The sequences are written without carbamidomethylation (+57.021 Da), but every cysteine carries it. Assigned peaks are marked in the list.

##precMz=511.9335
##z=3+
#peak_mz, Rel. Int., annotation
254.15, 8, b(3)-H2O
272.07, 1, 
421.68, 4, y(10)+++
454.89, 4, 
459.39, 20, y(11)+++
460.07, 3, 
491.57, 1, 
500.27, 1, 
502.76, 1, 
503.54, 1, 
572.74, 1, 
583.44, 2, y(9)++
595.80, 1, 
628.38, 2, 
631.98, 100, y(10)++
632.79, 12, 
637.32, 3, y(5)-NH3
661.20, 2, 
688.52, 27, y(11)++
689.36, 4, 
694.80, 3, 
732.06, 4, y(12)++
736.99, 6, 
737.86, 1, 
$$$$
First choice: ASLPFVHQYGWTK
Conf.: confident
Could also be: nothing close
Modified residues: none
Molecular formula: C74H104N18O18
Monoisotopic mass: 1532.7776 Da
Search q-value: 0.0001
Residues whose order the peaks leave open: F5-K13

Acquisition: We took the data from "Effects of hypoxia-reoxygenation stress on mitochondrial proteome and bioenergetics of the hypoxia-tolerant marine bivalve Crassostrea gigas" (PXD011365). Species of origin: Magallana gigas. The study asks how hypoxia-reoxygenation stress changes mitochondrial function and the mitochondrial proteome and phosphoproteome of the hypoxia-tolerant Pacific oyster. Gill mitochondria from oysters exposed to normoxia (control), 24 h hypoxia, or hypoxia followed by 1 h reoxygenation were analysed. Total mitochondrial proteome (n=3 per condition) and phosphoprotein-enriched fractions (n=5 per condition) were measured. Digestion of the proteins employed trypsin. Expect fragment mass errors of up to 0.5 m/z.